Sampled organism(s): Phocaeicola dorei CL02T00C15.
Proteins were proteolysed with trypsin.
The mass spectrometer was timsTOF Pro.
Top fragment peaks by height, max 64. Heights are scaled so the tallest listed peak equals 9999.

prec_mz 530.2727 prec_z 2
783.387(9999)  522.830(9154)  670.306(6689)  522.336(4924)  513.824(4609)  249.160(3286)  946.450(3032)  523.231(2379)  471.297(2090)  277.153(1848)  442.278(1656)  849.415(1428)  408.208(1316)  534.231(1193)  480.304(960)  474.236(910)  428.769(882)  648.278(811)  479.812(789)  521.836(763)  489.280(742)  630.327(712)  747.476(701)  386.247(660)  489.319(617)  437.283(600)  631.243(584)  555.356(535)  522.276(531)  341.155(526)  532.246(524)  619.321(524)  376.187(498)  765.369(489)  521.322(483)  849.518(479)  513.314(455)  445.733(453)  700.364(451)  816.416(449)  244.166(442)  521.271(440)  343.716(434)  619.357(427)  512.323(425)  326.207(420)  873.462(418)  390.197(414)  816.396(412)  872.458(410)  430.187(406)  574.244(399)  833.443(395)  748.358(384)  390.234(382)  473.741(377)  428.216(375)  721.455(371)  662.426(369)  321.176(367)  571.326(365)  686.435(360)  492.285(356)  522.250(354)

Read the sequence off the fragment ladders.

A precursor at m/z 530.2727 with charge 2+ means a neutral mass of 1058.531 Da.

y-ion ladder, read starting at the C-terminus, from H2O plus a proton (19.018):
y? 321.176: +302.158 = an unresolved gap
y? 408.208: +87.032 = S
y? 523.231: +115.023 = D
y? 670.306: +147.075 = F
y? 783.387: +113.081 = L/I
y? 946.450: +163.063 = Y
From the last y ion to the intact peptide (MH+): 113.09 = L/I

The b series is read from the N-terminus and starts from a proton (1.007):
b2 277.153: +276.146 = a gap that may be L/I + Y (this step gives no order)
b3 390.234: +113.081 = L/I

Reading, N- to C-terminus: LYLFDS{302.158} (unresolved stretches are given as masses). Read L as L or I.

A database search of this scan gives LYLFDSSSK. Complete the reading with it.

302.158 Da is SSK, whose residues add up to 302.159.
The whole peptide comes to 1058.528 Da, against 1058.531 measured.

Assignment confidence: near certain
Peak assignments: 783.387 -> y7; 670.306 -> y6; 249.160 -> a2; 946.450 -> y8; 523.231 -> y5; 277.153 -> b2; 408.208 -> y4; 376.187 -> internal-LFD; 765.369 -> y7-18; 521.271 -> parent-18^2; 390.197 -> y4-18; 390.234 -> b3; 321.176 -> y3